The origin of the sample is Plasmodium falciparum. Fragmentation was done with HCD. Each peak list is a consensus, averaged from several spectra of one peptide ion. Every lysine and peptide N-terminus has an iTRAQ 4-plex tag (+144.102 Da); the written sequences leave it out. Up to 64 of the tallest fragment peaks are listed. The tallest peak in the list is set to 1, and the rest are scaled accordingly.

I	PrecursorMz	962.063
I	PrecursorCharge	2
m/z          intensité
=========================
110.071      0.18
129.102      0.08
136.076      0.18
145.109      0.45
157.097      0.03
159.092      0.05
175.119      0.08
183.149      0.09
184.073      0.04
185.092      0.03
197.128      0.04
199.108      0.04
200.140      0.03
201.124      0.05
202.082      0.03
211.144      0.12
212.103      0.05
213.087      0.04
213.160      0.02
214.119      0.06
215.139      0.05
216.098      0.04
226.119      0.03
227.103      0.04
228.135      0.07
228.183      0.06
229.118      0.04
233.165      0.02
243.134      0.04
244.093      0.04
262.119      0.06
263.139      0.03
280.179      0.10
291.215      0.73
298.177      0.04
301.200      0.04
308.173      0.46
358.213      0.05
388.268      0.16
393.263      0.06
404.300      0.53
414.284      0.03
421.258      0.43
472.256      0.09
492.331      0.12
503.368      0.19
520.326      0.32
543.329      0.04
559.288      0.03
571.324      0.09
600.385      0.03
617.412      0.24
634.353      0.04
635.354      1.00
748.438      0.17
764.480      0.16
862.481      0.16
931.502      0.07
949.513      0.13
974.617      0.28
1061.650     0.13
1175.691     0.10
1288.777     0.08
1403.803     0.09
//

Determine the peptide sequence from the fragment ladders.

Precursor m/z 962.063 at 2+ works out to 1922.111 Da neutral mass.

y series, read from the C-terminus, beginning at water plus a proton (19.018):
y1 291.215: +272.197 = K(+144.10)
y2 404.300: +113.085 = L/I
y3 503.368: +99.068 = V
y4 617.412: +114.044 = N
y5 764.480: +147.068 = F
y7 974.617: +210.137 = maybe L/I + P; order not shown
y8 1061.650: +87.033 = S
y9 1175.691: +114.041 = N
y10 1288.777: +113.086 = L/I
y11 1403.803: +115.026 = D
What remains between the final y ion and the whole peptide (MH+)? 519.32 = maybe C + K(+144.10), after taking off the terminal +144.10; order not shown

b series, N-terminal end first, starting from the mass of a proton (1.007):
b1 308.173: +307.166 = Y with the terminal +144.10
b2 421.258: +113.085 = L/I
b3 520.326: +99.068 = V
b4 635.354: +115.028 = D
b5 748.438: +113.084 = L/I
b6 862.481: +114.043 = N
b7 949.513: +87.032 = S

So far the sequence reads YLVDLNS[210.137]FNVLK, with masses in place of the unread parts. L stands for leucine or isoleucine, which have the same mass.

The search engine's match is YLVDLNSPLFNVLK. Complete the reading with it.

210.137 = PL (calculated 210.137)
Total: 1922.112 Da calculated, 1922.111 Da from the precursor.

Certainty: very strong
Peak identities: 136.076 immonium Y, 145.109 cleaved tag, 157.097 internal SP-CO, 183.149 internal PL-CO, 184.073 internal NS-H2O, 185.092 internal SP, 200.140 internal LN-CO, 201.124 internal DL-CO, 202.082 internal NS, 211.144 internal PL, 213.160 internal LV, 214.119 internal NV, 228.135 internal LN, 229.118 internal DL, 262.119 internal FN, 280.179 a1, 291.215 y1, 298.177 internal SPL, 308.173 b1, 358.213 internal PLF, 393.263 a2, 404.300 y2, 421.258 b2, 472.256 internal PLFN, 492.331 a3, 503.368 y3, 520.326 b3, 571.324 internal PLFNV, 600.385 y4-NH3, 617.412 y4, 635.354 b4, 748.438 b5, 764.480 y5, 862.481 b6, 931.502 b7-H2O, 949.513 b7, 974.617 y7, 1061.650 y8, 1175.691 y9, 1288.777 y10, 1403.803 y11